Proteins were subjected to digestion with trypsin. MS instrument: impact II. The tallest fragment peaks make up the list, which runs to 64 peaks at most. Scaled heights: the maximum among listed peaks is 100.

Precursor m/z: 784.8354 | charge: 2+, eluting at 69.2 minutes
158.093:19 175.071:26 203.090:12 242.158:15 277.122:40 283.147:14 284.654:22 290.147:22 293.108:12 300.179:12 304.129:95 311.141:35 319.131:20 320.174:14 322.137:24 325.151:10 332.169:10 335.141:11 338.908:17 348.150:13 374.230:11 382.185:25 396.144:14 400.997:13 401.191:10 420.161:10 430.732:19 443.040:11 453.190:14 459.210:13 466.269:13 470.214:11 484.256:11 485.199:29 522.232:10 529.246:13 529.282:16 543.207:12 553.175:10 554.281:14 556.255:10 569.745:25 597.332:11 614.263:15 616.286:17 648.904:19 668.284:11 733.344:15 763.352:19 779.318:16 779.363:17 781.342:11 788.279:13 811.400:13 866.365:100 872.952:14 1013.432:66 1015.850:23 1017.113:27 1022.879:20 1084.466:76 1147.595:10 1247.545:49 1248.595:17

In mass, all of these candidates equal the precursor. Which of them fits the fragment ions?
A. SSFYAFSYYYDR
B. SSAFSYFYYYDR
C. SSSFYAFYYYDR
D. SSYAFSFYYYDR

Candidate A. The number of matched b and y ions is 8 for A, 2 for B, 2 for C and 4 for D.

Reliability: very high
What each peak is: 158.09 y1-17; 175.07 b2; 290.15 y2; 304.13 b3-18; 322.14 b3; 485.20 b4; 529.25 FYAF internal; 866.37 y6; 1013.43 y7; 1084.47 y8; 1247.55 y9